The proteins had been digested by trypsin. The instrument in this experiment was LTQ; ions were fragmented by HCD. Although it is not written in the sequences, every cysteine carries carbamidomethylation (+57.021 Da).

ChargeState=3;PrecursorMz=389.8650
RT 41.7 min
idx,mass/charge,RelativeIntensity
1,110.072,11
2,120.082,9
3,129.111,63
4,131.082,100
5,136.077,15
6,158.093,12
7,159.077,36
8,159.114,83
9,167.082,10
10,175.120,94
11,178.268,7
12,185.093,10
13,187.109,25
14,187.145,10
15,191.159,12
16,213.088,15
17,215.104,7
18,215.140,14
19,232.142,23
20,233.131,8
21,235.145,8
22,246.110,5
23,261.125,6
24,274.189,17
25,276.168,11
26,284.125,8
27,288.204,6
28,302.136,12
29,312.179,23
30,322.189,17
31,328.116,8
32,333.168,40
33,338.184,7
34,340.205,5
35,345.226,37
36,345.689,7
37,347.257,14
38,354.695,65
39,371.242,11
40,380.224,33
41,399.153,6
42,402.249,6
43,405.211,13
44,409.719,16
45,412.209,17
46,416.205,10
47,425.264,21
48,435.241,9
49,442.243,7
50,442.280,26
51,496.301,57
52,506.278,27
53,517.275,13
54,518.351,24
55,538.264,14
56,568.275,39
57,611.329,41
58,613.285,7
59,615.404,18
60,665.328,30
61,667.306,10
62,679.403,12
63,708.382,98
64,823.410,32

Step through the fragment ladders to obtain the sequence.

Precursor at m/z 389.8650 and 3+, hence neutral mass 1166.573 Da.

Stepping through the y ions from the C-terminus, beginning from water plus a proton (19.018):
y1 175.120: +156.102 = R
y2 312.179: +137.059 = H
y3 425.264: +113.085 = L/I
y4 496.301: +71.037 = A
y5 611.329: +115.028 = D
y6 708.382: +97.053 = P
y7 823.410: +115.028 = D
Subtracting the last y ion from MH+: 344.17 = a gap that this step does not resolve

b series from the N-terminal end, starting value H+ (1.007):
b2 159.077: +158.070 = tentatively A + S, or G + T, order unknown
b3 246.110: +87.033 = S

The complement of y 823.410 lies 99.07 from b 246.110: V

These steps get as far as [158.070 Da]SVDPDALHR, leaving the gaps open. I and L are not distinguished.

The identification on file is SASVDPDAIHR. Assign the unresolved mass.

158.070 = SA (calculated 158.069)
Total: 1166.568 Da calculated, 1166.573 Da from the precursor.

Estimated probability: 0.99
Matched peaks: immonium H at 110.07; a2+ at 131.08; y1-NH3+ at 158.09; b2+ at 159.08; SV-CO internal at 159.11; y1+ at 175.12; DP-CO internal at 185.09; SV internal at 187.11; DP internal at 213.09; VD internal at 215.10; b3+ at 246.11; PDA internal at 284.13; SVD internal at 302.14; y2+ at 312.18; AIH internal at 322.19; DPD internal at 328.12; y6-H2O++ at 345.69; y6++ at 354.70; DPDA internal at 399.15; y7++ at 412.21; y3+ at 425.26; y4+ at 496.30; y5+ at 611.33; y6+ at 708.38; y7+ at 823.41